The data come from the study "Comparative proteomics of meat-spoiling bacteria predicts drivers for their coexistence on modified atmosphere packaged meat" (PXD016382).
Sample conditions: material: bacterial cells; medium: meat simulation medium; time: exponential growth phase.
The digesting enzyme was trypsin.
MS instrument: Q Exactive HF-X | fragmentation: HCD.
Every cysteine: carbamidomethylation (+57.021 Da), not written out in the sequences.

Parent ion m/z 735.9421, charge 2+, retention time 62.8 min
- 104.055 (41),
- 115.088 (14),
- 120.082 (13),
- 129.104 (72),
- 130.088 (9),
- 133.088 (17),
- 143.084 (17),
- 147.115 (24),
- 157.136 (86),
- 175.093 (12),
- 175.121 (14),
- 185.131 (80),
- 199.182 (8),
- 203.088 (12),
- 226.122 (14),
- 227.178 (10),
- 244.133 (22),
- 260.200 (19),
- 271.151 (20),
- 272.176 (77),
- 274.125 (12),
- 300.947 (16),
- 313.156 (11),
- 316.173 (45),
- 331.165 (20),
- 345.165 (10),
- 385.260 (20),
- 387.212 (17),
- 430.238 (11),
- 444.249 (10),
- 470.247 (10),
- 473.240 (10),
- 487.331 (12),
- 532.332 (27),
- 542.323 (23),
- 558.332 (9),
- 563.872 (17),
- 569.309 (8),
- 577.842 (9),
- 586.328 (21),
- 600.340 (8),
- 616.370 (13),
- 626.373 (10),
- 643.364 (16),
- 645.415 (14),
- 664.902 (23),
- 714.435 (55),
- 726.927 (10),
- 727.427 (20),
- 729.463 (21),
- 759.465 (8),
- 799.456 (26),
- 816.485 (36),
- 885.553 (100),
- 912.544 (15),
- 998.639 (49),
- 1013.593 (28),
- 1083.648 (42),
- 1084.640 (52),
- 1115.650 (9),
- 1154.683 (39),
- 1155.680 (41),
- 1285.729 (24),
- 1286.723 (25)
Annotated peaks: [(115.088, "a1"), (129.104, "y1-H2O"), (130.088, "y1-NH3"), (143.084, "b1"), (147.115, "y1"), (260.200, "y2"), (313.156, "SDK-H2O internal"), (331.165, "SDK internal"), (444.249, "SDKI internal"), (473.240, "b4"), (487.331, "y4"), (558.332, "a5"), (563.872, "y10²⁺"), (586.328, "b5"), (616.370, "y5"), (664.902, "y12²⁺"), (727.427, "p-NH3²⁺"), (729.463, "y6"), (885.553, "y8"), (998.639, "y9")]
Interpretation: [Carbamyl]-VSDKIGVIENLLK, probability 90%
Modified residues: carbamylation on the N-terminus | Monoisotopic mass: 1469.8453 Da | Precursor error: +16.5 ppm | Neutral mass: 1469.870 Da